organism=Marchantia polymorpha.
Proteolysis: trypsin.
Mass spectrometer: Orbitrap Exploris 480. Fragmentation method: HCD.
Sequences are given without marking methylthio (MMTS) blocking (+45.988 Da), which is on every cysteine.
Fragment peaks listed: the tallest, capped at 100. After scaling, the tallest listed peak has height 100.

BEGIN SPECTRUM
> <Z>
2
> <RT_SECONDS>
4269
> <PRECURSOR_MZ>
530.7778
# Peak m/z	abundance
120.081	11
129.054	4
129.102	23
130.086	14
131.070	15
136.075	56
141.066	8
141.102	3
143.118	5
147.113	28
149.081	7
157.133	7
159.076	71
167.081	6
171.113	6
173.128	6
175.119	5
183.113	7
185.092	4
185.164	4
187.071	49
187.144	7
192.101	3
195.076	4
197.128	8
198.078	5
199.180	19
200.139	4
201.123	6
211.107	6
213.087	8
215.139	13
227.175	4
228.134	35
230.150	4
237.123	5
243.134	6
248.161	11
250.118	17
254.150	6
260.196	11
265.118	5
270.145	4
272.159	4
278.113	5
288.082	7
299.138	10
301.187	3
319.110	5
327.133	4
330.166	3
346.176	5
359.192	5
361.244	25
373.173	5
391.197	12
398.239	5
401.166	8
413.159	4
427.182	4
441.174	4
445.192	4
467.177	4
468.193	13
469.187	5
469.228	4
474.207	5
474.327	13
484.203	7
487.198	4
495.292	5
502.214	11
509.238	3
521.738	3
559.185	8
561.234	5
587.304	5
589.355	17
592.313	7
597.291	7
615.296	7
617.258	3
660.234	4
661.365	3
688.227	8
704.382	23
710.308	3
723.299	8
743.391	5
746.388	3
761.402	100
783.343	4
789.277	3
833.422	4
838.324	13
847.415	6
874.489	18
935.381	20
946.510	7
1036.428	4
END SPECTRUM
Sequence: DALGN[Deamidated]DITLK
Reliability: high, 99%
Modifications: deamidation on N5; Formula: C45H77N11O18; Monoisotopic mass: 1059.5448 Da; Explained intensity: 41%; Protein match: plastoquinol--plastocyanin reductase (AXG93_3384s1660, A0A176WH77); Position in protein: 107-116; Species: Marchantia polymorpha; Observed mass: 1059.541 Da; Order taken from the database: D1-A2
Fragment assignments: y1 at 147.113; y2 at 260.196; y3 at 361.244; y4 at 474.327; y5 at 589.355; y6 at 704.382; y7 at 761.402; y8 at 874.489; b2 at 187.071; y1-H2O at 129.102; y1-NH3 at 130.086; y7-H2O at 743.391; a2 at 159.076; a3 at 272.159; internal-GN[Deamidated]D at 288.082; internal-DIT at 330.166; internal-LGN[Deamidated]D at 401.166; internal-N[Deamidated]DIT at 445.192